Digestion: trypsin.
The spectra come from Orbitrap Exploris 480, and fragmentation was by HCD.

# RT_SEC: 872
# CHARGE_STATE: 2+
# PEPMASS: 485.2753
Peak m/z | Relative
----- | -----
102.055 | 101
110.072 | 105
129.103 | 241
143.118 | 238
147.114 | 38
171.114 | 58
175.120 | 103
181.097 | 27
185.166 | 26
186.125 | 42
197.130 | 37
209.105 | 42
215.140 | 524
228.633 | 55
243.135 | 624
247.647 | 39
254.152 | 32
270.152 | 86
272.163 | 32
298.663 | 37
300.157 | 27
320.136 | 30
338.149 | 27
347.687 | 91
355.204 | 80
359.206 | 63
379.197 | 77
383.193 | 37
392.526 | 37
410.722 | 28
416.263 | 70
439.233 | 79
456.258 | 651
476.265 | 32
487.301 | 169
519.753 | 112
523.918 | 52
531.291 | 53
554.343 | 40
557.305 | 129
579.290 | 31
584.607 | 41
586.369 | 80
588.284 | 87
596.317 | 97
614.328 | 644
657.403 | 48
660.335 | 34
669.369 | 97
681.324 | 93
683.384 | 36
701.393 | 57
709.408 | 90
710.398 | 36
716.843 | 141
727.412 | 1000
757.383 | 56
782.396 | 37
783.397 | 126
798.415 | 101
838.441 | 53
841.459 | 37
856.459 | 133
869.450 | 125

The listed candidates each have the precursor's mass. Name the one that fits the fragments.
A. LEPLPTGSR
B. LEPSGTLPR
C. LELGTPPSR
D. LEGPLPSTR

Final answer: C, LELGTPPSR.

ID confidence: 99%
Fragment ions:
* 727.412 = y_7
* 456.258 = y_4
* 614.328 = y_6
* 243.135 = b_2
* 215.140 = a_2
* 143.118 = internal LG-CO
* 856.459 = y_8
* 557.305 = y_5
* 175.120 = y_1
* 102.055 = immonium E
* 596.317 = y_6-H2O
* 709.408 = y_7-H2O
* 270.152 = y_5-H2O^2
* 355.204 = y_7-H2O^2
* 439.233 = y_4-NH3
* 359.206 = y_3
* 171.114 = internal LG
* 228.633 = y_4^2
* 838.441 = y_8-H2O
* 298.663 = y_6-H2O^2
* 383.193 = internal TPPS
* 254.152 = internal LGT-H2O
* 476.265 = precursor-H2O^2
* 272.163 = internal LGT
* 300.157 = internal ELG
Probably co-isolated: RVIGQDEAVAAVAR (3+), giving y_4 416.263, y_5 487.301, b_5 554.343, y_6 586.369, y_7 657.403, b_6 669.369, b_7 798.415, b_8 869.450